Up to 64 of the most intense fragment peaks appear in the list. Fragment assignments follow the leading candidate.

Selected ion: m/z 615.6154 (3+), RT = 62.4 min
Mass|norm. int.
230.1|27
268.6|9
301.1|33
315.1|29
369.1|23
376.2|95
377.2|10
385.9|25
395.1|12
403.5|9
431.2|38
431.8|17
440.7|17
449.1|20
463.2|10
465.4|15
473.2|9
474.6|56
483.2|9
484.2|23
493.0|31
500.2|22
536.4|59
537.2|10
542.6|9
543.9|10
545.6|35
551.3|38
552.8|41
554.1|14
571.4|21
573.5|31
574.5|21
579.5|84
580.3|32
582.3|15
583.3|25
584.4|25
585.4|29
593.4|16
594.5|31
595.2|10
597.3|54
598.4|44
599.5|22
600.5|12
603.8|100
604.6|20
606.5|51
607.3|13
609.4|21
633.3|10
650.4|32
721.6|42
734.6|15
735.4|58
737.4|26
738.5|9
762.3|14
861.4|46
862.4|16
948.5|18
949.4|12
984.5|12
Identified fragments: y2 2+ 268.6, y1 376.2, y1 M+1 377.2, b5 2+ 431.2, b2 473.2, b6 2+ 474.6, y6 2+ 493.0, y2 536.4, y2 M+1 537.2, y7 2+ 542.6, y3 650.4, b10 2+ 735.4, y4 737.4, y4 M+1 738.5, b4 762.3, b5 861.4, b5 M+1 862.4, b6 948.5, b6 M+1 949.4, y6 984.5
Proposed peptide: (tmt)-ENEC(cam)VSC(cam)SNC(cam)K(tmt)
Posterior probability: 99%
Modified residues: a TMT 6/10/11-plex tag on the N-terminus, carbamidomethylation on C4, carbamidomethylation on C7, carbamidomethylation on C10 and a TMT 6/10/11-plex tag on K11
Chemical formula: C66[13C]8H123N19[15N]2O27S3
Bond coverage: 8 of 10
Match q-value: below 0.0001
Source protein: Tumor necrosis factor receptor superfamily member 1A (TNFRSF1A, P19438)
Location: 176-186

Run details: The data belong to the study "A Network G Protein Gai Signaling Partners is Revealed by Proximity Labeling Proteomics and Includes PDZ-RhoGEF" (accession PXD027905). Organism: Homo sapiens. Proteolytic enzyme: trypsin. MS/MS on Orbitrap Fusion, fragmentation by CID. Low-resolution MS/MS; allow 0.5 m/z on fragment masses.